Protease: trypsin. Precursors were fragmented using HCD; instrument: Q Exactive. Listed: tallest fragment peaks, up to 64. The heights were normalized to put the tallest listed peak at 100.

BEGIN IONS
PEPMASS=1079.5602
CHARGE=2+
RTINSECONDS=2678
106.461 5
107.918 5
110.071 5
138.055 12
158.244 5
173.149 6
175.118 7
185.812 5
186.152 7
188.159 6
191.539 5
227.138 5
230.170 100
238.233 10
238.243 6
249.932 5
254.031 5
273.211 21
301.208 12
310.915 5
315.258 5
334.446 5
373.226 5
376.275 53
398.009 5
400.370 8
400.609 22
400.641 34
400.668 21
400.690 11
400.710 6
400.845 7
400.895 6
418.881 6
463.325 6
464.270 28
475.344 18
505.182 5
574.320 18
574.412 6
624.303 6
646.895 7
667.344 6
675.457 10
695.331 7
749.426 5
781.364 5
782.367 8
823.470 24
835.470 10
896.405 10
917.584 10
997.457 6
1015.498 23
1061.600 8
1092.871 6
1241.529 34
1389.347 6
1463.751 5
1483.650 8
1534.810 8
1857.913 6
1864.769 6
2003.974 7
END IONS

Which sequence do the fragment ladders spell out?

The precursor at m/z 1079.5602 with charge 2+ has a neutral mass of 2157.106 Da.

y series, C-terminal end first, starting from the mass of water plus a proton (19.018):
y1 376.275: +357.257 = K(+229.16)
y2 475.344: +99.069 = V
y3 574.412: +99.068 = V
y4 675.457: +101.045 = T
y6 917.584: +242.127 = a gap that fits E + L/I (order open)
y? 1534.810: +617.226 = an unassigned stretch
y? 1857.913: +323.103 = a gap that fits C(+57.02) + Y (order open)
Taking the last y ion from MH+ leaves 300.20 = A with the terminal +229.16

b series, N-terminal end first, starting from the mass of a proton (1.007):
b1 301.208: +300.201 = A with the terminal +229.16
b2 464.270: +163.062 = Y
b3 624.303: +160.033 = C(+57.02)
b4 695.331: +71.028 = A
b5 782.367: +87.036 = S
b6 896.405: +114.038 = N
b7 997.457: +101.052 = T
b9 1241.529: +244.072 = a gap that fits D + E, or M(+15.99) + P (order open)
b11 1483.650: +242.121 = a gap that fits E + L/I, or N + Q (order open)

Result: (+229.16)-AYC(+57.02)ASNT[244.072][242.121]TVVK(+229.16), incomplete where a mass is shown.

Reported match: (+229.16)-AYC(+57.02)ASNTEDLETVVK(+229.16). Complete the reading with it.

- ED: calculated 244.070, observed 244.072
- LE: calculated 242.127, observed 242.121
The whole peptide comes to 2157.103 Da, against 2157.106 measured.

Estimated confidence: 99%
Interpreted peaks: 230.170 whole tag, 273.211 a1, 301.208 b1, 376.275 y1, 464.270 b2, 475.344 y2, 574.412 y3, 624.303 b3, 667.344 a4, 675.457 y4, 695.331 b4, 782.367 b5, 896.405 b6, 917.584 y6, 997.457 b7, 1241.529 b9, 1483.650 b11, 1534.810 y12, 1857.913 y14